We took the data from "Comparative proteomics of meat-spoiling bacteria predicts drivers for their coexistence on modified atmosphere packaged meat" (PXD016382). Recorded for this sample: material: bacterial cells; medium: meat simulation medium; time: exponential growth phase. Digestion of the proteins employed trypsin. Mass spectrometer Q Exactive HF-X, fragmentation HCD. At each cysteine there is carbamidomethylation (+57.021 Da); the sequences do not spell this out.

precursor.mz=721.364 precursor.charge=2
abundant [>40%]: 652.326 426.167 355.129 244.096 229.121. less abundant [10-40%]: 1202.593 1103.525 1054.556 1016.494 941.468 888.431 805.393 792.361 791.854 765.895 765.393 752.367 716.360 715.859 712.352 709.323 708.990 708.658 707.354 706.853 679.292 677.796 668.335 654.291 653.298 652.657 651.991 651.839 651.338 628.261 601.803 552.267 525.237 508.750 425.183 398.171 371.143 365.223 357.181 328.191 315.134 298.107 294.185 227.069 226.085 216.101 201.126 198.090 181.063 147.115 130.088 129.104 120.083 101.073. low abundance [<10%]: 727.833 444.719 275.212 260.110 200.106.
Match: QMQLSDFTTDKK - 0.90
Explained intensity: 16%
Bond coverage: 5 of 11
Taxon: Carnobacterium maltaromaticum
Neutral mass: 1440.713 Da
Order not shown by the fragments: Q1-M2, S5-D10
Interpreted peaks:
147.115 → y1
275.212 → y2
941.468 → y8
1054.556 → y9
260.110 → b2
129.104 → y1-H2O
130.088 → y1-NH3
371.143 → b3-NH3
101.073 → a1
712.352 → parent-H2O 2+
120.083 → Imm-F